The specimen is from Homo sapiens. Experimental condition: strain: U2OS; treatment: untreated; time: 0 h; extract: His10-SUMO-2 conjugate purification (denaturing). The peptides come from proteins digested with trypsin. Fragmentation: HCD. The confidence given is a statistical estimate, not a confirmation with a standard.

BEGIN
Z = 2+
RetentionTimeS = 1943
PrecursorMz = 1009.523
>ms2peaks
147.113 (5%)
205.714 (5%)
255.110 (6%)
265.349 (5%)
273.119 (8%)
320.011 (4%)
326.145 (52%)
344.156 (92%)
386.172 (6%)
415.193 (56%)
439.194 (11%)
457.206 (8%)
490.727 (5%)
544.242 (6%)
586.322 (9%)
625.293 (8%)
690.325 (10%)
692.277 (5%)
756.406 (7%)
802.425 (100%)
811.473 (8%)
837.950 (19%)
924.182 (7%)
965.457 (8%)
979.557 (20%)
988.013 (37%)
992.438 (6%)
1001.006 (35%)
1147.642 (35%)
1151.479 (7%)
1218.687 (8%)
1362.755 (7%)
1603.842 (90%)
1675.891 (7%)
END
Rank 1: [Carbamyl]-GATAAPGSGSAPAPAPKPEAAAK (very likely, 90%)
Molecular formula: C86H140N26O30
Theoretical neutral mass: 2017.0229 Da
Intensity explained: 79%
Cleavages seen: 9 of 22
From protein: Zinc finger protein 316 (ZNF316, A6NFI3)
Protein positions: 939-961
Taxon: Homo sapiens
Order not shown by the fragments: G1-T3, P6-S10, P12-A13, P14-A15, P16-K17, P18-A22
Peak assignments: [(147.113, "y1"), (255.110, "b3-18"), (273.119, "b3"), (326.145, "b4-18"), (344.156, "b4"), (415.193, "b5"), (457.206, "int. PGSGSA"), (586.322, "y6"), (802.425, "y18^2"), (811.473, "y8"), (837.950, "y19^2"), (979.557, "y10"), (1001.006, "precursor-17^2"), (1147.642, "y12"), (1218.687, "y13"), (1603.842, "y18")]